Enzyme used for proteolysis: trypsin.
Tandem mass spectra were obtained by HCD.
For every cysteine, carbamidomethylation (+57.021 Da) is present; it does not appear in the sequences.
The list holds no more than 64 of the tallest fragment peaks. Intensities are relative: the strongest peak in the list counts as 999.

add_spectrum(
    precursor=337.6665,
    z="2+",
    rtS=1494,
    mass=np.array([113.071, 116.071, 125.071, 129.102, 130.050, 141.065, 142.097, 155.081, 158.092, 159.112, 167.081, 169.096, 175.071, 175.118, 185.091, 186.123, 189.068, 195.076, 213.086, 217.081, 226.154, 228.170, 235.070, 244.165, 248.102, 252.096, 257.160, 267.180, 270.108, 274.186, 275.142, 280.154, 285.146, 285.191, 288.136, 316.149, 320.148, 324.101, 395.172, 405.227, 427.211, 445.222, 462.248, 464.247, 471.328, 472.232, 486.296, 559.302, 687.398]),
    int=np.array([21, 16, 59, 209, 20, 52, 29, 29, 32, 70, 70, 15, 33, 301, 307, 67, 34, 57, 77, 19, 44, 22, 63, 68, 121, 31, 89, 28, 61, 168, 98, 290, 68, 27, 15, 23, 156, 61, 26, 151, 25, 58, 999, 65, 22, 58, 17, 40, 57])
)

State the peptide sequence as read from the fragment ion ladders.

From precursor m/z 337.6665 and charge 2+, the neutral mass comes to 673.318 Da.

y series, C-terminal end first, starting from the mass of water plus a proton (19.018):
y1 175.118: +156.100 = R
y2 274.186: +99.068 = V
y3 405.227: +131.041 = M
y4 462.248: +57.021 = G
y5 559.302: +97.054 = P
From the final y ion to the full peptide (MH+): 115.02 = D

Take a proton (1.007) as the start and read the b series from the N-terminus:
b2 213.086: +212.079 = a gap (could be D + P, in either order)
b3 270.108: +57.022 = G
Interval from the last b ion to the full peptide (MH+ less H2O): 386.21 = a stretch that the mass alone does not identify

The peptide DPGMVR is the match, with a theoretical mass of 673.322 Da.

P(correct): 98%
Explained peaks: y1 (175.118); y2 (274.186); y3 (405.227); y4 (462.248); y5 (559.302); y5++ (280.154); b2 (213.086); b3 (270.108); y1-NH3 (158.092); y2-NH3 (257.160); y4-NH3 (445.222); b2-H2O (195.076); b3-H2O (252.096); a2 (185.091); internal PG (155.081); internal GM (189.068); internal GMV (288.136)